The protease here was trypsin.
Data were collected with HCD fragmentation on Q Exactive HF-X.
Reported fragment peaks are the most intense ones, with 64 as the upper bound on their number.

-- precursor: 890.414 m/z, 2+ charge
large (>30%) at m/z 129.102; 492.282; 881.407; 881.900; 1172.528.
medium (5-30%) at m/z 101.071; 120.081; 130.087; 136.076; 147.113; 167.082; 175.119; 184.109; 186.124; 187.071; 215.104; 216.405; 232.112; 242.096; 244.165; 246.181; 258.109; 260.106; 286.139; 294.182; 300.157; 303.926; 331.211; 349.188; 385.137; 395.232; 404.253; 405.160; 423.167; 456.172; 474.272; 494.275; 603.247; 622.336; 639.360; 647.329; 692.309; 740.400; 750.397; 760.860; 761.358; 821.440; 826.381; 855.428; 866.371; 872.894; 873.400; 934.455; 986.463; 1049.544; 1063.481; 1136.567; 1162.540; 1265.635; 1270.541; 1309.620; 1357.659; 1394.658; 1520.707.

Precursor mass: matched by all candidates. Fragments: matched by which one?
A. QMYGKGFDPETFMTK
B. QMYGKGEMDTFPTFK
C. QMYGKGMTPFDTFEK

B (QMYGKGEMDTFPTFK). Matches (b and y ions) = 8 for A, 15 for B and 8 for C.

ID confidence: fairly confident, 90%
Fragment assignments:
mz,ion
881.900,precursor-NH3++
492.282,y4
881.407,precursor-H2O++
129.102,y1-H2O
1172.528,y10
136.076,Y immonium
294.182,y2
260.106,b2
120.081,F immonium
147.113,y1
740.400,y6
186.124,internal GK
232.112,a2
761.358,y13++ 13C
423.167,b3
760.860,y13++
622.336,y5-NH3
986.463,y8
474.272,y4-H2O
1357.659,y12
130.087,y1-NH3
349.188,internal YGK
395.232,y3
242.096,b2-H2O
639.360,y5
855.428,y7
1520.707,y13
187.071,internal GE
826.381,y14++
101.071,a1
1270.541,b11-H2O
405.160,b3-H2O